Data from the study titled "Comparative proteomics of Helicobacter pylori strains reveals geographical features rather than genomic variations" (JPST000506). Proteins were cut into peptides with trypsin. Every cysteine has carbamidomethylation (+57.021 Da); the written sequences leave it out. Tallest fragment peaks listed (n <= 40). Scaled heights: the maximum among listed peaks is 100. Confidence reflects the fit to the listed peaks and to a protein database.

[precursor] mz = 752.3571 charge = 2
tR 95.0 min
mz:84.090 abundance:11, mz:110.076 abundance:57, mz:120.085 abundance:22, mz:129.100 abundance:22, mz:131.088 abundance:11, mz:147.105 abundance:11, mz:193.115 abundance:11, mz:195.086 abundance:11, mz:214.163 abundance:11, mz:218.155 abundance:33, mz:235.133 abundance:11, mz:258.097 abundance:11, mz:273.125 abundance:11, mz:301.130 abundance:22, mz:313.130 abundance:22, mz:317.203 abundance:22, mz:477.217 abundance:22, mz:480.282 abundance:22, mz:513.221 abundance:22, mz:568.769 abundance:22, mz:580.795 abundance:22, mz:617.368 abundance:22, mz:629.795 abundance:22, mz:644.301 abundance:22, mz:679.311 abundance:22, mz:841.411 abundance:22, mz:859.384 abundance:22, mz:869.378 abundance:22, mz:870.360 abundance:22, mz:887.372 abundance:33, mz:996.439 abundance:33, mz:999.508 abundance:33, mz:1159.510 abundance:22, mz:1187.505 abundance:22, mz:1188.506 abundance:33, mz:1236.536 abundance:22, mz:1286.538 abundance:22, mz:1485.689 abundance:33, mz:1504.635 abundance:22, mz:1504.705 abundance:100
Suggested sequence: YGFHGTSHHYVAK
Match confidence: confident
Modified residues: none | Formula: C70H94N20O18 | Explained intensity: 33% | Bond coverage: 8 of 12 | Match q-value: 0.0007 | Protein match: Acetate kinase (ackA, Q9ZKU5) | Organism: Helicobacter pylori | Residues the ladder does not order: Y1-F3, G5-T6, S7-H8
Fragment matches:
218.155  y2
887.372  b8
999.508  y9
129.100  y1-H2O
480.282  y4
568.769  y10^2
679.311  b12^2
841.411  y7
859.384  a8
869.378  b8-H2O
1159.510  a10
1187.505  b10
1286.538  b11